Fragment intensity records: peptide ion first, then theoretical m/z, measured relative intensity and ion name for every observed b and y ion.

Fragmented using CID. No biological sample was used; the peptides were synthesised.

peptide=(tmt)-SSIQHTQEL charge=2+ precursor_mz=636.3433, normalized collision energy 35
314.158 10 y5^2+
378.188 10 y6^2+
389.203 40 y3
391.722 60 b5^2+
442.245 90 b6^2+
478.246 10 y8^2+
490.251 40 y4
506.275 280 b7^2+
517.318 110 b3
570.796 999 b8^2+
627.310 959 y5
645.377 90 b4
755.368 10 y6
782.436 150 b5
868.452 10 y7
883.484 120 b6
1011.542 20 b7

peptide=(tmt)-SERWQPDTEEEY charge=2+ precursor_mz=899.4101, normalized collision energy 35
317.202 20 b1
446.245 50 b2
507.272 20 b6^2+
564.785 999 b7^2+
602.346 90 b3
615.309 50 b8^2+
670.257 60 y5
679.831 260 b9^2+
741.313 10 y11^2+
744.352 440 b10^2+
785.284 30 y6
788.425 60 b4
808.873 799 b11^2+
882.336 230 y7
916.484 360 b5
1010.395 10 y8
1013.537 10 b6
1128.564 190 b7
1196.474 20 y9
1229.611 20 b8
1352.575 60 y10
1358.654 40 b9
1481.618 10 y11
1487.696 30 b10

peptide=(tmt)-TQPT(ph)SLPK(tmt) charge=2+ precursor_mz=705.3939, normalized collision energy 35
331.218 50 b1
376.276 70 y1
459.276 270 b2
473.328 999 y2
476.259 20 y6^2+
540.289 10 y7^2+
556.329 20 b3
586.413 60 y3
673.445 879 y4
737.343 20 b4
824.375 10 b5
854.459 90 y5
937.459 110 b6
951.511 140 y6
1034.512 10 b7